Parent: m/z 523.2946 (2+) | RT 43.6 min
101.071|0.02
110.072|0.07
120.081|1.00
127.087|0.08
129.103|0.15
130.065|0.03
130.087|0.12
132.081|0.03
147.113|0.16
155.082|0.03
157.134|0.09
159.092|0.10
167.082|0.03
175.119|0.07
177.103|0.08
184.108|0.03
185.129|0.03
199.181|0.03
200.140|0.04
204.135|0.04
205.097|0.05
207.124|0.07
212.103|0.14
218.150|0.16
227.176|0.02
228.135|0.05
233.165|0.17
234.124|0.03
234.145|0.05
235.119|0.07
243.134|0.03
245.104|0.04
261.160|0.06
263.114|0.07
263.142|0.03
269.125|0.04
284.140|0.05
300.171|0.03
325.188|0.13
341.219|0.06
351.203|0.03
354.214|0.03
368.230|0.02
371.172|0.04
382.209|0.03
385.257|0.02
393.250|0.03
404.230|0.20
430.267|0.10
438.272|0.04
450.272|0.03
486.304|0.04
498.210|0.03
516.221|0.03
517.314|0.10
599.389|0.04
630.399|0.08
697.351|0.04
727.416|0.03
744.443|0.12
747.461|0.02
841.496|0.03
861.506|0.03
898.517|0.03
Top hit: FGPNLLWAK - confident, 99%
Molecular formula: C52H76N12O11
Explained intensity: 67%
Bonds covered: 8 of 8
From protein: Rho GTPase-activating protein 1 (ARHGAP1, Q07960)
Organism: Homo sapiens
Precursor neutral mass: 1044.575 Da
Interpreted peaks:
y1: 147.11
y2: 218.15
y3: 404.23
y4: 517.31
y5: 630.40
y6: 744.44
y7: 841.50
y8: 898.52
b2: 205.10
y1-H2O: 129.10
y1-NH3: 130.09
y2-H2O: 200.14
y6-NH3: 727.42
b3-H2O: 284.14
a2: 177.10
internal GP-CO: 127.09
internal GP: 155.08
internal PN-CO: 184.11
internal LL-CO: 199.18
internal PN: 212.10
internal LL: 227.18
internal NL: 228.14
internal GPN: 269.13
internal LW: 300.17
internal PNL: 325.19
internal NLL: 341.22
internal GPNL: 382.21
internal PNLL: 438.27
imm F: 120.08
imm W: 159.09

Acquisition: The sample was sourced from Homo sapiens. Peptide fragmentation: HCD.